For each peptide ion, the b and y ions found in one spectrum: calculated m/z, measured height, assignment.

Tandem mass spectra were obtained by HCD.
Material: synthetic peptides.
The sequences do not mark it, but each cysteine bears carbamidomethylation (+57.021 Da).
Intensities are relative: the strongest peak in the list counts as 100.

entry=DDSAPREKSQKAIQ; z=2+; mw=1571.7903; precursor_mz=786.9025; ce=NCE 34
m/z (Th)	rel. int.	ion
147.076	7	y1
231.061	15	b2
318.093	21	b3
459.293	14	y4
592.841	7	y10++
621.807	90	b11++
657.326	100	b12++
671.875	19	y12++
713.868	96	b13++
729.389	15	y13++
899.422	18	b8
986.454	14	b9
1114.512	19	b10
1184.675	8	y10
1242.607	16	b11
END

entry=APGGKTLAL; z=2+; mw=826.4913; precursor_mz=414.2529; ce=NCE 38
m/z (Th)	rel. int.	ion
132.102	100	y1
169.097	28	b2
203.139	59	y2
256.645	7	b6++
313.187	13	b7++
378.734	30	y8++
411.235	15	b5
512.283	19	b6
545.366	6	y5
602.387	8	y6
625.367	37	b7
659.409	53	y7
END

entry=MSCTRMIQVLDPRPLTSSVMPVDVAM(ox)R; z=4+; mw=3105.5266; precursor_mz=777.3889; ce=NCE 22
m/z (Th)	rel. int.	ion
175.119	2	y1
219.080	1	b2
393.191	2	y3
402.208	67	y7++
467.728	22	y8++
492.260	4	y4
504.725	2	b8++
554.259	7	b9++
607.287	11	y5
610.801	4	b10++
663.002	2	b17+++
668.315	8	b11++
692.013	3	b18+++
706.355	7	y6
711.360	2	y13++
725.036	2	b19+++
801.067	2	b21+++
803.408	100	y7
886.463	7	y16++
934.448	10	y8
992.503	2	y26+++
994.000	2	b17++
1000.519	3	y18++
1037.516	17	b18++
1087.050	40	b19++
1152.570	27	b20++
1335.622	8	b11
END

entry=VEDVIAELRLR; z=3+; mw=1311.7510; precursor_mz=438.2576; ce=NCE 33
m/z (Th)	rel. int.	ion
175.119	11	y1
229.118	13	b2
279.198	10	y4++
288.203	3	y2
343.719	1	y5++
344.145	10	b3
379.238	9	y6++
435.780	24	y7++
443.214	1	b4
444.304	1	y3
485.314	43	y8++
542.827	100	y9++
557.388	4	y4
607.349	74	y10++
686.431	3	y5
757.468	9	y6
870.552	4	y7
969.620	1	y8
END